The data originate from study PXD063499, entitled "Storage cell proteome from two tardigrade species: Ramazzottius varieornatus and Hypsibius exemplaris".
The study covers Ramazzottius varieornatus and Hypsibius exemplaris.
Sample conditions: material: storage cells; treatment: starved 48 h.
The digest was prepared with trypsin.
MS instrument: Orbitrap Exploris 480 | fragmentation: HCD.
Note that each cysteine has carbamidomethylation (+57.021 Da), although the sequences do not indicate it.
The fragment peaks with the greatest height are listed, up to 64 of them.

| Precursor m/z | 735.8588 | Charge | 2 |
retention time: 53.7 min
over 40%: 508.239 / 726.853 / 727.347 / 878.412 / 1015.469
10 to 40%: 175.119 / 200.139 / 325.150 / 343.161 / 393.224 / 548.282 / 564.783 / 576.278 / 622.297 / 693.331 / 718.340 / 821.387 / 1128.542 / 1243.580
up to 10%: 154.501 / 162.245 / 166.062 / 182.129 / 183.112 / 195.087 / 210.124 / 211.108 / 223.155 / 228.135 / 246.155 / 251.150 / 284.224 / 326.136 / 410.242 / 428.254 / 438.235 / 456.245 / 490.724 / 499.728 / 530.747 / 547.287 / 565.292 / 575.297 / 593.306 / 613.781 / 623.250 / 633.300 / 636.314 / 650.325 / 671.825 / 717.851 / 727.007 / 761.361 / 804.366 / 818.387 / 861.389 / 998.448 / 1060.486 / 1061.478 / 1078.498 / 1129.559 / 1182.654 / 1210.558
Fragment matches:
  175.12 y1
  195.09 int. HG
  200.14 a2
  210.12 b2-H2O
  211.11 b2-NH3
  223.16 int. LH-CO
  228.14 b2
  246.16 y2
  251.15 int. LH
  325.15 b3-H2O
  326.14 b3-NH3
  343.16 b3
  393.22 y3
  438.24 b4-H2O
  456.25 b4
  499.73 y10-NH3++
  508.24 y10++
  530.75 b11-H2O++
  564.78 y11++
  575.30 b5-H2O
  576.28 b5-NH3
  593.31 b5
  613.78 y12-NH3++
  622.30 y12++
  633.30 b6-NH3
  636.31 y6
  650.33 b6
  671.83 y13++
  693.33 y7
  726.85 precursor-H2O++
  727.35 precursor-NH3++
  761.36 b7-NH3
  804.37 y8-NH3
  818.39 b8-NH3
  821.39 y8
  861.39 y9-NH3
  878.41 y9
  998.45 y10-NH3
  1015.47 y10
  1060.49 b11-H2O
  1078.50 b11
  1128.54 y11
  1243.58 y12
Hits:
1) QVDLHGQGGADFAR (prob. 99%)
Theoretical neutral mass: 1469.7011 Da; Share of listed intensity explained: 88%; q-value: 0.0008; Protein match: Vitellogenin domain-containing protein (RvY_01091-1, A0A1D1UL60); Precursor neutral mass: 1469.703 Da; Termini: one end was not made by the enzyme